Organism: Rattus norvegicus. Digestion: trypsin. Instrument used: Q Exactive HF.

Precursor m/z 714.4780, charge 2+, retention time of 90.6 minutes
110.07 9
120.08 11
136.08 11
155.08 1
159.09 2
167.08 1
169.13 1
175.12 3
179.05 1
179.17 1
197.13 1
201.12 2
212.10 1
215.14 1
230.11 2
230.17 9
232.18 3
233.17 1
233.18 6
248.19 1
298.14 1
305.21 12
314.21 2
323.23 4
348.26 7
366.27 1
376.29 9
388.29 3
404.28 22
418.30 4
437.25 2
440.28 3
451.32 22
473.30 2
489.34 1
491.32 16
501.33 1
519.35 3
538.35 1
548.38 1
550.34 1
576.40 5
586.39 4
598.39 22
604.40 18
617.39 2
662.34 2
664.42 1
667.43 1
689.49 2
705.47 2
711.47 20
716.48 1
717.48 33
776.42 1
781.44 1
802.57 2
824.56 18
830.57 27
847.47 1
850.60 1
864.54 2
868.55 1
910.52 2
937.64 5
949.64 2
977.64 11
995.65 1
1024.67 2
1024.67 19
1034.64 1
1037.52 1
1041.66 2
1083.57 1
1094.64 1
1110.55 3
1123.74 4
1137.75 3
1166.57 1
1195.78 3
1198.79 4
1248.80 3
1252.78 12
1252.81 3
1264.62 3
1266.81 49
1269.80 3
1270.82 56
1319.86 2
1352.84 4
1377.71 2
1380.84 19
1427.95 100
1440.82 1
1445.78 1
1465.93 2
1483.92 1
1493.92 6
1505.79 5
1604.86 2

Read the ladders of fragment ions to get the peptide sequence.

With a charge of 2+, the precursor at m/z 714.4780 amounts to 1426.941 Da as a neutral molecule.

y ladder from the C-terminus, baseline water + proton = 19.018:
y1 451.32: +432.30 = K(+304.21)
y2 598.39: +147.07 = F
y3 711.47: +113.08 = L/I
y4 824.56: +113.09 = L/I
y5 937.64: +113.08 = L/I
y6 1024.67: +87.03 = S
Remaining mass between the last y ion and MH+: 403.28 = V with the terminal +304.21

For the b series, read from the N-terminus and start from a proton (1.007):
b1 404.28: +403.27 = V with the terminal +304.21
b2 491.32: +87.04 = S
b3 604.40: +113.08 = L/I
b4 717.48: +113.08 = L/I
b5 830.57: +113.09 = L/I
b6 977.64: +147.07 = F
From the end of the b ladder to the whole peptide (MH+, less water): 432.30 = K(+304.21)

Answer: the peptide is [TMTpro]-VSILLFK[TMTpro], with calculated mass 1426.941 Da. The masses do not tell L from I, so that choice is not read from the ladders.

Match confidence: secure
Ions assigned:
ion	m/z
y(1)+	451.32
y(2)+	598.39
y(3)+	711.47
y(4)+	824.56
y(5)+	937.64
y(6)+	1024.67
b(1)+	404.28
b(2)+	491.32
b(3)+	604.40
b(4)+	717.48
b(5)+	830.57
b(6)+	977.64
b(2)-H2O+	473.30
b(3)-H2O+	586.39
a(1)+	376.29
a(3)+	576.40
a(4)+	689.49
a(5)+	802.57
a(6)+	949.64
prec-H2O++	705.47
prec+	1427.95
int(SIL)	314.21
imm. F	120.08
intact tag	305.21